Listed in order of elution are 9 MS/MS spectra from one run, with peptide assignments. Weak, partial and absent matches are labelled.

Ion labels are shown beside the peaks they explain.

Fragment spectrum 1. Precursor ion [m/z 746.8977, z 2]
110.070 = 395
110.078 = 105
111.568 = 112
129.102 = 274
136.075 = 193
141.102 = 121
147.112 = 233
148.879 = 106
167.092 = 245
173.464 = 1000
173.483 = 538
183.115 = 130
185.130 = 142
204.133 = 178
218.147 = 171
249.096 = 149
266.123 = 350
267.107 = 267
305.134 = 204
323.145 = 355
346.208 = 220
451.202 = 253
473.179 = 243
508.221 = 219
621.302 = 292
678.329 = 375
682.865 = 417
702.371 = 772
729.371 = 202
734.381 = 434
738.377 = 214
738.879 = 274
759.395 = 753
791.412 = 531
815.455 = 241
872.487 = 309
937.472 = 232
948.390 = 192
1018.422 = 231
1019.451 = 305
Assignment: no peptide assigned

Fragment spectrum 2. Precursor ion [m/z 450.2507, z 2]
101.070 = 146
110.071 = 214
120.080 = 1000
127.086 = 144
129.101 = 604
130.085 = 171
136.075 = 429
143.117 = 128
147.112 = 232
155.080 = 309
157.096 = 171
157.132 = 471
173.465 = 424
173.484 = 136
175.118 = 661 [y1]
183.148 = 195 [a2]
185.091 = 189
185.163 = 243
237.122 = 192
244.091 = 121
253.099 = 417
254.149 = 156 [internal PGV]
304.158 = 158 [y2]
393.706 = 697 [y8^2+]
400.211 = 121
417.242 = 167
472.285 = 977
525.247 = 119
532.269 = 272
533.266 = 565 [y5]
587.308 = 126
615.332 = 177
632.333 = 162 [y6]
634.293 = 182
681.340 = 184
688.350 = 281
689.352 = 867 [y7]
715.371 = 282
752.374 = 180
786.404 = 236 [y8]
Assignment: LPGVSAAER - strong
PTMs: none | Calculated mass: 898.4872 Da | Matched intensity: 30% | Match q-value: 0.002

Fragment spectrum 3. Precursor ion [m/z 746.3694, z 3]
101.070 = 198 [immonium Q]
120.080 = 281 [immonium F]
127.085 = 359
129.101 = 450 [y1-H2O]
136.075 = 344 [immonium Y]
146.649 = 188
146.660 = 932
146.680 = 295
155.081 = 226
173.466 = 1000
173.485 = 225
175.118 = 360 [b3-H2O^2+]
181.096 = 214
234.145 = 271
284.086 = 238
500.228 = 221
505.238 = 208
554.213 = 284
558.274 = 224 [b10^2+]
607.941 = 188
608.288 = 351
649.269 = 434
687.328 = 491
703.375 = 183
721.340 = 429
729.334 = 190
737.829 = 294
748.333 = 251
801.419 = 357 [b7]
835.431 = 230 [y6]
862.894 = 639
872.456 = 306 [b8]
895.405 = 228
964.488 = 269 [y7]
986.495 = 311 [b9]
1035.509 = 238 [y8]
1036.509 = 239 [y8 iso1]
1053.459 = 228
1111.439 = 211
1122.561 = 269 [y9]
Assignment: RPLAYAEANESAEEQQFRK - strong
PTMs: none | Calculated mass: 2236.0873 Da | Matched intensity: 32% | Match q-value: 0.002

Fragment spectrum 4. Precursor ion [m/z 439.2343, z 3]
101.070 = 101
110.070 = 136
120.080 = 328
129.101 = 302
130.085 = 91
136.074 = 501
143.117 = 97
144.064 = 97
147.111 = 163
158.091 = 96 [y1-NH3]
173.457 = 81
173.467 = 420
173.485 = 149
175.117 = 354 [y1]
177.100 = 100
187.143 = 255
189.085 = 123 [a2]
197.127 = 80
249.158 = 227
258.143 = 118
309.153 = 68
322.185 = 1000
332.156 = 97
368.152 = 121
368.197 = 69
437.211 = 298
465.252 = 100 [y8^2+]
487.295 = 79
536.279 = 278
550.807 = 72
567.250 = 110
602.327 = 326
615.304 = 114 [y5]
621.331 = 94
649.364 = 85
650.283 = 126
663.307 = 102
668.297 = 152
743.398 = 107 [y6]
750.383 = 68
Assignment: DTGLSVKDEVPR - weak

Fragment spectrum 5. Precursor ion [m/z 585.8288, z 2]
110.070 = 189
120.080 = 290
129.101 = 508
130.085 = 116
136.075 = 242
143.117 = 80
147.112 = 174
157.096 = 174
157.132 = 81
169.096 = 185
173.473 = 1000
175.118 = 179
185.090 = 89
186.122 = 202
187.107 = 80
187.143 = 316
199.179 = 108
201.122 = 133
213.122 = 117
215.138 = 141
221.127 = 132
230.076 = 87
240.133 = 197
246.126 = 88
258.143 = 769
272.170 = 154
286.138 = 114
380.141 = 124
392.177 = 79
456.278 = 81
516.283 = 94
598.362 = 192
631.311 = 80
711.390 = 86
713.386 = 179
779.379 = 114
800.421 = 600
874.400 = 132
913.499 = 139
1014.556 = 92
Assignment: none found

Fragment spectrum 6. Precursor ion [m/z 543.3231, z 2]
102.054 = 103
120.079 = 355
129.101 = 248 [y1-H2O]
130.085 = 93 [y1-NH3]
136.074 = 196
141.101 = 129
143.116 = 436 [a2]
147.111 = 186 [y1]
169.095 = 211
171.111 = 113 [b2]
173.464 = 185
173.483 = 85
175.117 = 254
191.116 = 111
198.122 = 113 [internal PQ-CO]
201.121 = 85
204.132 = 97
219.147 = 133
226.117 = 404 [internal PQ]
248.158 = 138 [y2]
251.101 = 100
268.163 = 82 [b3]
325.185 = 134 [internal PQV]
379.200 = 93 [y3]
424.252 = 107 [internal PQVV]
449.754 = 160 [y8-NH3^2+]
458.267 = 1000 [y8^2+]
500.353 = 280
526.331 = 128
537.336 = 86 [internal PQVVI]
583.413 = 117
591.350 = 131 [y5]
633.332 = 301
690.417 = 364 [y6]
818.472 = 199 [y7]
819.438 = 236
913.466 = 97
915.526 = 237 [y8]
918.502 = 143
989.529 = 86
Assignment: GIPQVVIMTK - moderate; or GIPQVIVMTK - very weak
More than one sequence is compatible with the scan.

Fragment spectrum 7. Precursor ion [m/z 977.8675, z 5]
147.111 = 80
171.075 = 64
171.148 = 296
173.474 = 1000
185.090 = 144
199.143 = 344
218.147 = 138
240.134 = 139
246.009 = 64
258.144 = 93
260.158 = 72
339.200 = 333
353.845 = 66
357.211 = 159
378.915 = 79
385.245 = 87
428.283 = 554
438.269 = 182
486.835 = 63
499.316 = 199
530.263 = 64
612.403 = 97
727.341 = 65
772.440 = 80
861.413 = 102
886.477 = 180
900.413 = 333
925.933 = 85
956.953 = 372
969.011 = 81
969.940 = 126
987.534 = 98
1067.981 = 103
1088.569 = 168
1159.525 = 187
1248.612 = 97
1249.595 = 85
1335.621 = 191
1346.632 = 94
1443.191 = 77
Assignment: unknown

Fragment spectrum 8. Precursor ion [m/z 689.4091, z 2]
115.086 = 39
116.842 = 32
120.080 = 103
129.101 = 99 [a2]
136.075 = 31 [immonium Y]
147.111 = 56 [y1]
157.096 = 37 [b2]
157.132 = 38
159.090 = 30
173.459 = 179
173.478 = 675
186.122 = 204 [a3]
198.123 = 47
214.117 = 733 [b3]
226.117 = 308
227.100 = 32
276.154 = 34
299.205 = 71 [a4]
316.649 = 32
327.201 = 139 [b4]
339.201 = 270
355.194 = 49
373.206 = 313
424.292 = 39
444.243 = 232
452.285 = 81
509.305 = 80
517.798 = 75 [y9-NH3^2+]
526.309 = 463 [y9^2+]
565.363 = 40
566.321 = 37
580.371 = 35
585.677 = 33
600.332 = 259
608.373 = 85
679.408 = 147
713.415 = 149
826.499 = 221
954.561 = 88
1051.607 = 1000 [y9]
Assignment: VGGIYTVIQTKAK - very weak

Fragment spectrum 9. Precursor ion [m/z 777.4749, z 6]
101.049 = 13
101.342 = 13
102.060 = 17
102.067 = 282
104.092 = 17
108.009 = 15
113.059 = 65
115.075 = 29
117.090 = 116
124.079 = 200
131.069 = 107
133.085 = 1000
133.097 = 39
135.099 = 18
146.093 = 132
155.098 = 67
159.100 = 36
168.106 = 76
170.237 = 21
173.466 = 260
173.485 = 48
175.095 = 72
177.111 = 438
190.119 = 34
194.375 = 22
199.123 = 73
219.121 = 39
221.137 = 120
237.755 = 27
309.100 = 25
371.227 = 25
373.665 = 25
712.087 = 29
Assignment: none found

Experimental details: Organism: Labeo rohita. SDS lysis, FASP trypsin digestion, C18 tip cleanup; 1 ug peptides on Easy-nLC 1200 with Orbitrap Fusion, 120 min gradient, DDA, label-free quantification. Recorded for this sample: material: intestine tissue; treatment: vehicle (PBS injection); time: 48 hours post infection. Digestion protease: trypsin. Setup: Orbitrap Fusion, HCD.